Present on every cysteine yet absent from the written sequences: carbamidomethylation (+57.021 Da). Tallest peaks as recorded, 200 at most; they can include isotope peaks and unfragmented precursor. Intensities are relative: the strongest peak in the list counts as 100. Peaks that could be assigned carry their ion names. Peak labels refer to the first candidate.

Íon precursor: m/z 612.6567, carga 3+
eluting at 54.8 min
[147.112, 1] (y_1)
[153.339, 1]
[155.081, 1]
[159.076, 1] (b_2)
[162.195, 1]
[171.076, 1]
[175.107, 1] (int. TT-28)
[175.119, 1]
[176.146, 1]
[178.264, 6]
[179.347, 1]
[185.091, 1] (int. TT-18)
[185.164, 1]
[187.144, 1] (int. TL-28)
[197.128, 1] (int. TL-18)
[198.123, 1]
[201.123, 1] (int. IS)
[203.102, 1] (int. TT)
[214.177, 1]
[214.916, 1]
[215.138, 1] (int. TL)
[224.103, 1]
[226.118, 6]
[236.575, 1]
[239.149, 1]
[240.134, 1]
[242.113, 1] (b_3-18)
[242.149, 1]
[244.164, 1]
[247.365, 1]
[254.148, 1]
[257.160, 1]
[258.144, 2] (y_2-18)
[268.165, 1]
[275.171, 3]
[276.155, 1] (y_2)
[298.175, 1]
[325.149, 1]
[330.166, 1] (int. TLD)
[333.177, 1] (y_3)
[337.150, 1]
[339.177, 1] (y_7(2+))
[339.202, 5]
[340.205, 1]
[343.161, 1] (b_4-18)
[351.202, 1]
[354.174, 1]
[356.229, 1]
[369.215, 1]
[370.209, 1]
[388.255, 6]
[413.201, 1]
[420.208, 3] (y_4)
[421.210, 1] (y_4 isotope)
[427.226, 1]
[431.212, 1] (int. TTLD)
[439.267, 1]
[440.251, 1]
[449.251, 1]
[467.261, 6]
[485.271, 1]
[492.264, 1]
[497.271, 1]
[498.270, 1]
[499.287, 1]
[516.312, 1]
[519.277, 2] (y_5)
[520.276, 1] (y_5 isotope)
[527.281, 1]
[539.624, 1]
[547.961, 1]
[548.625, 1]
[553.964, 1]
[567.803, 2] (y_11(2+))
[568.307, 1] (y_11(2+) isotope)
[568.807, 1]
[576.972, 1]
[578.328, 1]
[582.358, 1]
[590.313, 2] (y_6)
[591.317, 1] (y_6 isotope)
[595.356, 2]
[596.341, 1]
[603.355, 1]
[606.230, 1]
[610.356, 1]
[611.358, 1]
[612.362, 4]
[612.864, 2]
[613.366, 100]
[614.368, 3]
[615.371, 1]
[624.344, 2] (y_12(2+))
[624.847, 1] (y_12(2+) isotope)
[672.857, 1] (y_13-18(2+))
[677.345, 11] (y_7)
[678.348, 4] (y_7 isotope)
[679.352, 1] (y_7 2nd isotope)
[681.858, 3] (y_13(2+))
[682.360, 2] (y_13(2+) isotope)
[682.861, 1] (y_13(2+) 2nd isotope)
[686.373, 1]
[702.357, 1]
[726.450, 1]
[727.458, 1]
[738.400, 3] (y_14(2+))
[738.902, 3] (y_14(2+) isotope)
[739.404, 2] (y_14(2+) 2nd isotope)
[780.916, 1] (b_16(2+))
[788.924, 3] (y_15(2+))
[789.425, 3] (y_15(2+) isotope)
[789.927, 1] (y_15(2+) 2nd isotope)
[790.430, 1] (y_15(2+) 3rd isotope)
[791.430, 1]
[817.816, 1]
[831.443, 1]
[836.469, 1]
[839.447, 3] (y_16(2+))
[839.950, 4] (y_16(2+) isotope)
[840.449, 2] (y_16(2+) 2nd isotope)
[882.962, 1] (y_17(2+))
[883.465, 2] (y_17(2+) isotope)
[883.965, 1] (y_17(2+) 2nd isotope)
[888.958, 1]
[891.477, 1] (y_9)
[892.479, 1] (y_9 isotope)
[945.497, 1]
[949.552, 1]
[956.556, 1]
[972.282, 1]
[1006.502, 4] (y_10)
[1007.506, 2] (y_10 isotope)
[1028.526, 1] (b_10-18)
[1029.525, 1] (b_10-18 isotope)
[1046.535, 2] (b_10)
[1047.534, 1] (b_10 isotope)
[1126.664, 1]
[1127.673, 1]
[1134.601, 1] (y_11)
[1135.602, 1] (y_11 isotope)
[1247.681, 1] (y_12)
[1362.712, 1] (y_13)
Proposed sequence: ASTTLDIKDTISAVSGEK - 99%
Mods: none; Elemental formula: C77H134N20O31; Precursor error: -2.2 ppm; Intensity explained: 34%; Bond coverage: 17 of 17; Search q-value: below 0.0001; Protein match: Microtubule associated protein 1B (MAP1B, A0A096NBM8); Location: 1349-1366; Precursor neutral mass: 1834.948 Da; Residues the ladder does not order: none

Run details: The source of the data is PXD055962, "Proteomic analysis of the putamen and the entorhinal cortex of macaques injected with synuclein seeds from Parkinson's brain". The sample: organism: Papio (baboon). Enzymatic digestion was performed using trypsin. Peptides were fragmented with HCD and the spectra were recorded on Orbitrap Fusion Lumos.